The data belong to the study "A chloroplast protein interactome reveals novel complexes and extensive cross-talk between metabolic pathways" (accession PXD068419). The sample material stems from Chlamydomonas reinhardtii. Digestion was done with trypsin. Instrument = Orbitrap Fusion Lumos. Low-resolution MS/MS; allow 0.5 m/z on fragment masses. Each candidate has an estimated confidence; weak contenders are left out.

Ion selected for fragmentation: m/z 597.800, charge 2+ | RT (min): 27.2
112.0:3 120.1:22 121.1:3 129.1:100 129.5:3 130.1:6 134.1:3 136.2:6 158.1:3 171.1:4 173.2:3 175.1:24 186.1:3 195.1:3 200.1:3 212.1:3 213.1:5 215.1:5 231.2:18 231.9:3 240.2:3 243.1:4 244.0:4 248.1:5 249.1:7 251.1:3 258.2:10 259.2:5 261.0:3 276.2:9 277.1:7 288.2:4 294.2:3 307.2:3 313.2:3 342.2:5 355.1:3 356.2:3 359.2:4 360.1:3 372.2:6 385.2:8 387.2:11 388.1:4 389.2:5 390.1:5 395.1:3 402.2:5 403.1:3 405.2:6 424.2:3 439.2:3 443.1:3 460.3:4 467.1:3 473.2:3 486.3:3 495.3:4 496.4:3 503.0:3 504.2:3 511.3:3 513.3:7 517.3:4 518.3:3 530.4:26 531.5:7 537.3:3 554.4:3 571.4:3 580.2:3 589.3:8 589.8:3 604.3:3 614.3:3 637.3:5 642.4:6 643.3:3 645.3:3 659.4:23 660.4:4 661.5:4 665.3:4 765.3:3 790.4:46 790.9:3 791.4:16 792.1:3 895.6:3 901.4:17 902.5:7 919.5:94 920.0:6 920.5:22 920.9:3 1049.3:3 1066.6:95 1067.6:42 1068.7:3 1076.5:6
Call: KEFTMPGQTR
Certainty: likely
Also possible: KEFMTPGQTR (unlikely)
Two adjacent residues could be the other way round.
Observed mass: 1193.585 Da
Ion assignments under the best match: 175.1 -> y1, 276.2 -> y2, 790.4 -> y7, 1066.6 -> y9, 258.2 -> b2, 405.2 -> b3, 637.3 -> b5, 919.5 -> b8, 158.1 -> y1-NH3, 240.2 -> b2-H2O, 901.4 -> b8-H2O, 387.2 -> b3-H2O or y3-NH3, 120.1 -> immonium F, 1067.6 -> y9 iso1